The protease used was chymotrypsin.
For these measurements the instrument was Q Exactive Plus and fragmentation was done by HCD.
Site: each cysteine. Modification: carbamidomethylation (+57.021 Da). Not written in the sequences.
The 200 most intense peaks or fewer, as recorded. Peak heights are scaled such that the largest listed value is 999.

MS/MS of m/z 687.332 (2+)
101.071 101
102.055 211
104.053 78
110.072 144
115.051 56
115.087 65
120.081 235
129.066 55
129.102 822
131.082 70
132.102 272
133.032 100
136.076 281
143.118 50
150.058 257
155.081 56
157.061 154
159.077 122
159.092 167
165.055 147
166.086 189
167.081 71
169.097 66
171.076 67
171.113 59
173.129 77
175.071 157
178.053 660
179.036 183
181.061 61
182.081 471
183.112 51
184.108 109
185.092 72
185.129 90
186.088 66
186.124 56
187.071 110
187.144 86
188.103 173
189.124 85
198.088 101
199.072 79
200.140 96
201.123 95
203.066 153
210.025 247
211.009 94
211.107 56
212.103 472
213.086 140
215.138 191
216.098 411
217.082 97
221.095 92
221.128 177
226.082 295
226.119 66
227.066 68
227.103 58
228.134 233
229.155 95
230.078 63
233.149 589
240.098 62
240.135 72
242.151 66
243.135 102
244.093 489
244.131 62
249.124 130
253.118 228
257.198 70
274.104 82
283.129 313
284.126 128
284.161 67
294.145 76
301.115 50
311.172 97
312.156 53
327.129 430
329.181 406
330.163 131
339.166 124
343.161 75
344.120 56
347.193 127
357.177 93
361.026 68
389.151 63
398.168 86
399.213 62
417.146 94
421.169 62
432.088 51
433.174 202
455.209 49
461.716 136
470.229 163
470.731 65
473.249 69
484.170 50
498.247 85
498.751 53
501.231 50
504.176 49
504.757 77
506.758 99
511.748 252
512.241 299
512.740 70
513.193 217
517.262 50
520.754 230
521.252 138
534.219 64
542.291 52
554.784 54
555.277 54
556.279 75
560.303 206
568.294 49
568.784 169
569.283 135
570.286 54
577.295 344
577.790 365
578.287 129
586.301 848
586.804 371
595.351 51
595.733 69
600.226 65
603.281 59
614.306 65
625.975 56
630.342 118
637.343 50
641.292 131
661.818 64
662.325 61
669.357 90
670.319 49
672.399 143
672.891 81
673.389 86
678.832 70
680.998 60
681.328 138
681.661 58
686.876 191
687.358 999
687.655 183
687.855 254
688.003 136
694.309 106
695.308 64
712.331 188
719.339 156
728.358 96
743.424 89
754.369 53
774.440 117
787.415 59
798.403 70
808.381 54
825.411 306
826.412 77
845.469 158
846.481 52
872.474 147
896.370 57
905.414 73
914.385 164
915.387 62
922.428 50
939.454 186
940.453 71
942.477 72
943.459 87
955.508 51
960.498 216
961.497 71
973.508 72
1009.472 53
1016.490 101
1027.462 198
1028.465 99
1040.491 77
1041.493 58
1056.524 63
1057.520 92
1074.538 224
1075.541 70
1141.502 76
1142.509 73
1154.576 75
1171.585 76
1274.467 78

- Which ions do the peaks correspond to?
  132.102  y1
233.149  y2
347.193  y3
774.440  y7
845.469  y8
960.498  y9
1074.538  y10
1171.585  y11
586.301  y11 2+
203.066  b2
600.226  b6
914.385  b9
1027.462  b10
1141.502  b11
215.138  y2-H2O
329.181  y3-H2O
330.163  y3-NH3
1056.524  y10-H2O
1057.520  y10-NH3
1154.576  y11-NH3
577.295  y11-H2O 2+
577.790  y11-NH3 2+
896.370  b9-H2O
175.071  a2
301.115  int NDA
327.129  int DPN
398.168  int PNDA
513.193  int PNDAD
641.292  int PNDADK
578.287  y11-NH3 2+ M+1
586.804  y11 2+ M+1
915.387  b9 M+1
961.497  y9 M+1
1028.465  b10 M+1
1075.541  y10 M+1
1142.509  b11 M+1

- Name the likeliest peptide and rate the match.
  SDPNDADKAINTL (99%)

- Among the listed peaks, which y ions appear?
  y1, y2, y3, y7, y8, y9, y10 and y11.